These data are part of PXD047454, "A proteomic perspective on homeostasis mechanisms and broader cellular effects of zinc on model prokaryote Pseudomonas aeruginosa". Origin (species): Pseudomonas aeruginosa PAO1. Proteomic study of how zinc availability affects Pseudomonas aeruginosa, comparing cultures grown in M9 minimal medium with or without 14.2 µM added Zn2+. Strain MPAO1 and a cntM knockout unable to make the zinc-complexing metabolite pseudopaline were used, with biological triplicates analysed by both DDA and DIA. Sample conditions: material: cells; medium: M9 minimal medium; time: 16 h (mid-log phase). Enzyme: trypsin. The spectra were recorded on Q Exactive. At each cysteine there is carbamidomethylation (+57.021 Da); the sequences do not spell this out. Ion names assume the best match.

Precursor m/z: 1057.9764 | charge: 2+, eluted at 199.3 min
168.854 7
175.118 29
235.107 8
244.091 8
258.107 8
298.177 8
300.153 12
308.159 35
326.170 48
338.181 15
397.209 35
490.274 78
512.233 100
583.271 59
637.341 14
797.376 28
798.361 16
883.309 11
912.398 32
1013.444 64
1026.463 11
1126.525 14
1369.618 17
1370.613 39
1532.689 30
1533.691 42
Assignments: 175.12 y1 | 235.11 int(AY) | 244.09 int(DQ) | 258.11 int(ADA) | 298.18 a3 | 300.15 int(IAD) | 308.16 b3-18 | 326.17 b3 | 397.21 b4 | 490.27 y4 | 512.23 b5 | 583.27 b6 | 637.34 y5 | 797.38 y6 | 912.40 y7 | 1013.44 y8 | 1126.53 y9 | 1369.62 y11 | 1532.69 y12 | 1533.69 y12 M+1
Candidate peptides:
1) [-17.0265]-QTIADAYDQLTDCFPFAR: 0.99
Calculated monoisotopic mass: 2113.9415 Da
Precursor mass error: -1.5 ppm
From protein: ornithine decarboxylase (speC, Q9HVQ3)
Location: 34-51
Neutral mass: 2113.938 Da
Residues the ladder does not order: Q1-I3, D8-Q9, P15-A17